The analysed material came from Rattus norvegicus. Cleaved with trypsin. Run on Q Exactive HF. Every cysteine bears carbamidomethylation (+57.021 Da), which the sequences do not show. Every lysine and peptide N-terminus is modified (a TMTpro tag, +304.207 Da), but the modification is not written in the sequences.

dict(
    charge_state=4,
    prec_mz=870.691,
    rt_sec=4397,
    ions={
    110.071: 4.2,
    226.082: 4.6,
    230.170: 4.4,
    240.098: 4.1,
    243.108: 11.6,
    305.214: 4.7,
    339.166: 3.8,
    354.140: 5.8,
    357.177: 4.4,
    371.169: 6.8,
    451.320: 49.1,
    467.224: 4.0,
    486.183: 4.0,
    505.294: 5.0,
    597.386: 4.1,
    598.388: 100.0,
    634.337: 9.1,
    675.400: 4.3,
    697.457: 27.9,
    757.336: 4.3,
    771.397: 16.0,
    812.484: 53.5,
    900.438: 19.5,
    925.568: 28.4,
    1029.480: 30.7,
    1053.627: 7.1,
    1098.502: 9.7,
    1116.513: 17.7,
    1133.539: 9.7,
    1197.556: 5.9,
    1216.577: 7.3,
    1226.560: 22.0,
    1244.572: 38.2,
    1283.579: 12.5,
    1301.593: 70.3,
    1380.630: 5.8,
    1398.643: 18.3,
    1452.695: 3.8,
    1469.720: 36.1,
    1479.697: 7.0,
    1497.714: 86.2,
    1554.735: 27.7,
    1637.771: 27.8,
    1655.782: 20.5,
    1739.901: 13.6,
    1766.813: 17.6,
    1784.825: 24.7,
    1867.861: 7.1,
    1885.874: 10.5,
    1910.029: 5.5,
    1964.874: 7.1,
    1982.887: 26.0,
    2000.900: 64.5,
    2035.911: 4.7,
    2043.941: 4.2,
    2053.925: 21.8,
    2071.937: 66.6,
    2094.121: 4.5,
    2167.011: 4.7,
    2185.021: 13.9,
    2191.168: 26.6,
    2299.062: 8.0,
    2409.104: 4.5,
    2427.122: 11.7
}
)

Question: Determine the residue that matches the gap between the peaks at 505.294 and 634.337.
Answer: gap=129.043; residue=glutamate (E); residue mass=129.043

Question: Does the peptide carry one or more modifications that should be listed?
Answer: None.

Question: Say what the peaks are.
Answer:
y1 +K	451.320
y2 +F	598.388
y3 +V	697.457
y4 +D	812.484
y5 +L	925.568
y6 +Q	1053.627
b2 +AE	505.294
b3 +E	634.337
b4 +H	771.397
b5 +E	900.438
b6 +E	1029.480
b7 +S	1116.513
b8 +Q	1244.572
b9 +G	1301.593
b10 +P	1398.643
b11 +V	1497.714
b12 +G	1554.735
b13 +T	1655.782
b14 +E	1784.825
b15 +T	1885.874
b16 +D	2000.900
b17 +A	2071.937
b18 +I	2185.021
b19 +N	2299.062
b20 +Q	2427.122
b7-H2O	1098.502
b8-H2O	1226.560
b9-H2O	1283.579
b10-H2O	1380.630
b11-H2O	1479.697
b13-H2O	1637.771
b14-H2O	1766.813
b15-H2O	1867.861
b16-H2O	1982.887
b17-H2O	2053.925
b18-H2O	2167.011
b20-H2O	2409.104
a8	1216.577
a11	1469.720
a17	2043.941
internal-NQ	243.108
internal-QLD	357.177
internal-NQQ	371.169
imm(H)	110.071
tag ion	305.214

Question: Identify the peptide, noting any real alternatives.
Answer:
1) AEEHEESQGPVGTETDAINQQLDVFK, confident, 99%

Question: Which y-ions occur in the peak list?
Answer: y1, y2, y3, y4, y5 and y6.

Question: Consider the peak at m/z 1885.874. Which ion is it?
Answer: The signal at m/z 1885.874 is annotated b15: the first 15 residues (AEEHEESQGPVGTET), charge 1+.

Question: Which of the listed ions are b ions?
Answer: b2, b3, b4, b5, b6, b7, b8, b9, b10, b11, b12, b13, b14, b15, b16, b17, b18, b19 and b20.

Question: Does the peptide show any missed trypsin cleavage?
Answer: No site was missed.